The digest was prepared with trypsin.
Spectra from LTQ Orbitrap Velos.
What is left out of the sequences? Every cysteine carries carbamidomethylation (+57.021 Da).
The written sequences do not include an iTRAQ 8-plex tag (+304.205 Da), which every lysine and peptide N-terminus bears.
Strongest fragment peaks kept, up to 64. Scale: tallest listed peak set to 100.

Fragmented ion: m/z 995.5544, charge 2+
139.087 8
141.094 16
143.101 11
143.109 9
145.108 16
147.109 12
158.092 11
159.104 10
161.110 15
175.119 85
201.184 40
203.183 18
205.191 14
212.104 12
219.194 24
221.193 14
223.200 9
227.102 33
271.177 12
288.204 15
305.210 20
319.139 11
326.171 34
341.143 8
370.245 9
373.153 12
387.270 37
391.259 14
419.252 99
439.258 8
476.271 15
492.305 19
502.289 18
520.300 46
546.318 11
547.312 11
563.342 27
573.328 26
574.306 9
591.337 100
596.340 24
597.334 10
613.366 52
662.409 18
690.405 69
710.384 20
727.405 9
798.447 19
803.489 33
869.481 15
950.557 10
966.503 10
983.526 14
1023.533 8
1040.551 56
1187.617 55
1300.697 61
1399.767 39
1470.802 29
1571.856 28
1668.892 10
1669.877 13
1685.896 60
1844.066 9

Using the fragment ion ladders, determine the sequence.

A neutral mass of 1989.094 Da follows from the precursor at m/z 995.5544 with charge 2+.

y-ion ladder, read starting at the C-terminus, from H2O plus a proton (19.018):
y1 175.119: +156.101 = R
y2 288.204: +113.085 = L/I
y3 387.270: +99.066 = V
y5 613.366: +226.096 = possibly E + P
y6 727.405: +114.039 = N
y7 798.447: +71.042 = A
y8 869.481: +71.034 = A
y9 983.526: +114.045 = N
y10 1040.551: +57.025 = G
y11 1187.617: +147.066 = F
y12 1300.697: +113.080 = L/I
y13 1399.767: +99.070 = V
y14 1470.802: +71.035 = A
y15 1571.856: +101.054 = T
How far from the last y ion to MH+? 418.25 = N with the terminal +304.21

b-ion ladder, read starting at the N-terminus, from a single proton (1.007):
b1 419.252: +418.245 = N with the terminal +304.21
b2 520.300: +101.048 = T
b3 591.337: +71.037 = A
b4 690.405: +99.068 = V
b5 803.489: +113.084 = L/I
b6 950.557: +147.068 = F

Together the steps give NTAVLFGNAAN(226.096 Da)VLR, with each open stretch written as its mass. I and L are not distinguished.

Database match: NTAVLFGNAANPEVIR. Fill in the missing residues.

226.096 Da is PE, whose residues add up to 226.095.
The peptide's calculated mass is 1989.095 Da.

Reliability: confident
Fragment ions:
ion	m/z
y(1)-17	158.092
y(1)	175.119
int(NP)	212.104
int(PE)	227.102
y(2)-17	271.177
y(2)	288.204
intact tag	305.210
int(FGN)	319.139
int(PEV)	326.171
int(NPE)	341.143
y(3)-17	370.245
y(3)	387.270
a(1)	391.259
b(1)	419.252
a(2)	492.305
b(2)-18	502.289
b(2)	520.300
a(3)	563.342
b(3)-18	573.328
b(3)-17	574.306
b(3)	591.337
y(5)-17	596.340
y(5)	613.366
a(4)	662.409
b(4)	690.405
y(6)-17	710.384
y(6)	727.405
y(7)	798.447
b(5)	803.489
y(8)	869.481
b(6)	950.557
y(9)-17	966.503
y(9)	983.526
y(10)-17	1023.533
y(10)	1040.551
y(11)	1187.617
y(12)	1300.697
y(13)	1399.767
y(14)	1470.802
y(15)	1571.856
b(14)-17	1685.896